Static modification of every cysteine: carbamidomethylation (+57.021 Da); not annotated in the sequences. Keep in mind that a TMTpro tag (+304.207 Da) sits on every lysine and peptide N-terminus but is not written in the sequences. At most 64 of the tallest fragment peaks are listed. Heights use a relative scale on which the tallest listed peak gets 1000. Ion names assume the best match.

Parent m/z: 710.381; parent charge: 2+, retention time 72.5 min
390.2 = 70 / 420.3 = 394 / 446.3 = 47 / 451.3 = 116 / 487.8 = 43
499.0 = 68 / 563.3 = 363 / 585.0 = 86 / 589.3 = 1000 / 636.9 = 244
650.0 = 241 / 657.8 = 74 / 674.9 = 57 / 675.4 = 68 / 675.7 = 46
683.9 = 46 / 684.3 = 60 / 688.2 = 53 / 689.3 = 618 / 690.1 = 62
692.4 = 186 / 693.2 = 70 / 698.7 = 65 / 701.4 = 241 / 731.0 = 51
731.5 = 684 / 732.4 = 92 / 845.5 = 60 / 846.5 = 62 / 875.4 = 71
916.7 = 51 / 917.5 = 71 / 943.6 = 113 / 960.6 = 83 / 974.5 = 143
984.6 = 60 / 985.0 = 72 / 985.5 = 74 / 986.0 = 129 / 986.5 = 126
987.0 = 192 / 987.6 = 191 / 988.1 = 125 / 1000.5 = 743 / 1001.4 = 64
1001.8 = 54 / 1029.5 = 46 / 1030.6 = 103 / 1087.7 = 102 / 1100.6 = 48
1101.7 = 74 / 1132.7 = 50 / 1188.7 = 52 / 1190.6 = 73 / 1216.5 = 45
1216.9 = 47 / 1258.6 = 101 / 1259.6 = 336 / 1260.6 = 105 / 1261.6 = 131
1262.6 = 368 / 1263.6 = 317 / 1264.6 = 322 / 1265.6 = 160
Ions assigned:
  446.3 y4
  731.5 y6
  846.5 y7
  943.6 y8
  1000.5 y9
  420.3 b1
  689.3 b4
  875.4 b5
  974.5 b6
  1087.7 b7
  1188.7 b8
  701.4 precursor-H2O²⁺
  732.4 y6 iso1
  1001.4 y9 iso1
Match: DGPDWVLTGR
Posterior probability: 99%
Elemental formula: C57[13C]7H99N15[15N]2O19
Monoisotopic mass: 1418.7479 Da
Share of listed intensity explained: 34%
Bond coverage: 8 of 9
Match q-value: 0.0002
Taxon: Streptomyces formicae
Neutral mass: 1418.747 Da
Order not shown by the fragments: G9-R10

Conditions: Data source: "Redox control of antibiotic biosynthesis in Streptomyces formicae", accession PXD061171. The sample comes from Streptomyces formicae. Recorded for this sample: material: whole-cell biomass; medium: SFM agar; time: 5 days growth. Peptides were produced with trypsin as the protease. MS/MS on Orbitrap Eclipse, fragmentation by CID. Fragment m/z values are accurate only to about 0.5.